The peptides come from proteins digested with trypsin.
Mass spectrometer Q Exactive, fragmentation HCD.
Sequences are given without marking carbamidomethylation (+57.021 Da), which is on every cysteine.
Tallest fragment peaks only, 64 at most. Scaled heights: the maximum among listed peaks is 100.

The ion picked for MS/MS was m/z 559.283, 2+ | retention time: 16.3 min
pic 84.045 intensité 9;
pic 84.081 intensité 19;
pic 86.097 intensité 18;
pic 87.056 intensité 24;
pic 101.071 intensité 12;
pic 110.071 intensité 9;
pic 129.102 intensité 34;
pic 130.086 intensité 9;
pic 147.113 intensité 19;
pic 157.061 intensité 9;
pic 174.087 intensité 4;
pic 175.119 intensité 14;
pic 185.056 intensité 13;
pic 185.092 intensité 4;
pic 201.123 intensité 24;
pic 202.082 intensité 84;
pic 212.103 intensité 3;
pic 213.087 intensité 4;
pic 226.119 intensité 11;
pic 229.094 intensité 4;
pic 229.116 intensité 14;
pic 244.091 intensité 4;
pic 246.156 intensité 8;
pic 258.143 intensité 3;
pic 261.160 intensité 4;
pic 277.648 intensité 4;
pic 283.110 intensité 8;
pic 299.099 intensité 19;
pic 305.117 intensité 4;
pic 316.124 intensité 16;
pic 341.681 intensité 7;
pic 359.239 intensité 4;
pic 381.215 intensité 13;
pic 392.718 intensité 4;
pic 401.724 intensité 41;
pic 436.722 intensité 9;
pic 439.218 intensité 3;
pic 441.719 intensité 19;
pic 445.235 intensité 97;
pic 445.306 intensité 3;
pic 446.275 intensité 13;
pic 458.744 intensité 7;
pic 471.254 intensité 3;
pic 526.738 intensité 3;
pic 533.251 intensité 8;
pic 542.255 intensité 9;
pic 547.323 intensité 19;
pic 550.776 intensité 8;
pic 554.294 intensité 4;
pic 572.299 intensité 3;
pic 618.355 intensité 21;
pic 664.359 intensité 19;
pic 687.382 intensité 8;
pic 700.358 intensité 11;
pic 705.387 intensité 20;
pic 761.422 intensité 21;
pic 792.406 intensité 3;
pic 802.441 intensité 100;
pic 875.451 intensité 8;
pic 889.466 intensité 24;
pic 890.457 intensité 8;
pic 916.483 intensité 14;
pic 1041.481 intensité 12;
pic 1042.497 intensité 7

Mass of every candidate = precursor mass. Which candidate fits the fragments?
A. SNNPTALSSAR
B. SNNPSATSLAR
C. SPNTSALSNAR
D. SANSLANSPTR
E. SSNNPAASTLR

B

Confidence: almost certain, 99%
Assignments: immonium L/I = 86.097, immonium N = 87.056, a2 = 174.087, y1 = 175.119, b2-NH3 = 185.056, internal PS = 185.092, internal SL = 201.123, b2 = 202.082, internal NP = 212.103, internal NN = 229.094, y2 = 246.156, b3-NH3 = 299.099, b3 = 316.124, y3 = 359.239, y8-H2O++ = 392.718, y8++ = 401.724, y4 = 446.275, y9++ = 458.744, y5 = 547.323, prec-NH3++ = 550.776, y6 = 618.355, y7-H2O = 687.382, y7 = 705.387, y8 = 802.441, y9 = 916.483